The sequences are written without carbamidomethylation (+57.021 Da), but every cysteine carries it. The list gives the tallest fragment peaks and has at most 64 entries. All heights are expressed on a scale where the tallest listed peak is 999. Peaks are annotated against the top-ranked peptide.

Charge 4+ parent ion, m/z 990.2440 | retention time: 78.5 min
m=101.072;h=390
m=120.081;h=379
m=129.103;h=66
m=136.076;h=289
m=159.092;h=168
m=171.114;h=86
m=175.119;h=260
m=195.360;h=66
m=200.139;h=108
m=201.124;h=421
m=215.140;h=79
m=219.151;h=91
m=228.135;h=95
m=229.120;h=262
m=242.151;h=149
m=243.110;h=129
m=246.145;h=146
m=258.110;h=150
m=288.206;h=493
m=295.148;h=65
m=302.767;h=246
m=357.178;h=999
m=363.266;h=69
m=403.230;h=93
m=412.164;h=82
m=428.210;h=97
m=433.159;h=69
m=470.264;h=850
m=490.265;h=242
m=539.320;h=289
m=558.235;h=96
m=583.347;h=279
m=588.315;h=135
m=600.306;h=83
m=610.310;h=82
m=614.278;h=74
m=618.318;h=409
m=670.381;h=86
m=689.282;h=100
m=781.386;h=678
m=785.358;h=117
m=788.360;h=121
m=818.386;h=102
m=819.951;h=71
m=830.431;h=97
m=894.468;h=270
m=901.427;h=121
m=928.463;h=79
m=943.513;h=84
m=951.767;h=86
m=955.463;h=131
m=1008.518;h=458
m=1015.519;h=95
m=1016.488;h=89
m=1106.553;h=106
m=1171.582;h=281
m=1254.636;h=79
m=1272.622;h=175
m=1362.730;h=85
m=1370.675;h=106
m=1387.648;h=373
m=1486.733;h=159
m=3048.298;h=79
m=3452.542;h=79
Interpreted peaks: {"y1": 175.119, "y2": 288.206, "y3": 403.230, "y4": 490.265, "y5": 618.318, "y6": 781.386, "y7": 894.468, "y8": 1008.518, "y9": 1171.582, "y10": 1272.622, "y11": 1387.648, "y12": 1486.733, "b2": 229.120, "b3": 357.178, "b4": 470.264, "b5": 583.347, "b6": 670.381, "b12": 1370.675, "y5-H2O": 600.306, "y10-H2O": 1254.636, "a2": 201.124, "int. VA": 171.114, "int. QV-CO": 200.139, "int. QV": 228.135, "int. LQ": 242.151, "int. NQ": 243.110, "int. EQ": 258.110, "int. STDE": 433.159, "int. QEWN": 558.235, "imm. Q": 101.072, "imm. F": 120.081, "imm. Y": 136.076, "imm. W": 159.092}
Proposed peptides:
  DLQIISTDEQQVFVAVQEWNQVDTYNLYQSDLR, probability 90%
Theoretical neutral mass: 3956.9068 Da
Explained intensity: 74%
Backbone bonds with an ion: 18 of 32
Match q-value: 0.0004
Observed mass: 3956.947 Da

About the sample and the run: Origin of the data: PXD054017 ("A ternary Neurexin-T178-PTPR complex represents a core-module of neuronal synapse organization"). The study's record names Mus musculus and Rattus norvegicus. The peptides come from proteins digested with trypsin. The fragments were produced by HCD.